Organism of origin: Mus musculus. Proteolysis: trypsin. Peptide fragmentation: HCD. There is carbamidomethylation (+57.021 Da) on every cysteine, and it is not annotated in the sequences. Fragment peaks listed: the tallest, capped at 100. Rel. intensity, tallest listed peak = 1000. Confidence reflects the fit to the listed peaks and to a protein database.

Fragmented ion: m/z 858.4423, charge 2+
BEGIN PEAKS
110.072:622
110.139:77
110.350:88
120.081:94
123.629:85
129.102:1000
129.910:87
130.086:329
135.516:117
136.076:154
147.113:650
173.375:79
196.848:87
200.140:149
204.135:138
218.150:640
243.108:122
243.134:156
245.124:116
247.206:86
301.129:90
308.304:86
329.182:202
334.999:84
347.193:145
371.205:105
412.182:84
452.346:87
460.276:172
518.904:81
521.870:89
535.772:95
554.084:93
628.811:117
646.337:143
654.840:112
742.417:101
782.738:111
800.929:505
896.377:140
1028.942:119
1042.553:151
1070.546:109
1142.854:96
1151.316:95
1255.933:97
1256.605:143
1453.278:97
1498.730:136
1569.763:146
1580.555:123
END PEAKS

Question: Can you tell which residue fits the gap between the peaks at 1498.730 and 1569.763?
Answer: The observed gap, 71.033, agrees with the residue mass of alanine (A), 71.037.

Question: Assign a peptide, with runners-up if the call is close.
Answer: DVRKAEEELGELEAK
Conf.: very strong
Other candidates: none

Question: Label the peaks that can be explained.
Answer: 129.10 (y1-H2O), 130.09 (y1-NH3), 147.11 (y1), 200.14 (y2-H2O), 218.15 (y2), 243.13 (int EL), 329.18 (y3-H2O), 347.19 (y3), 371.21 (b3), 460.28 (y4), 535.77 (b9 2+), 628.81 (b11 2+), 646.34 (y6), 800.93 (y14 2+), 1042.55 (a9), 1070.55 (b9), 1256.61 (b11), 1498.73 (b13), 1569.76 (b14)

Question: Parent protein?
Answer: Structural maintenance of chromosomes protein 3 (Smc3, Q9CW03), residues 681 to 695.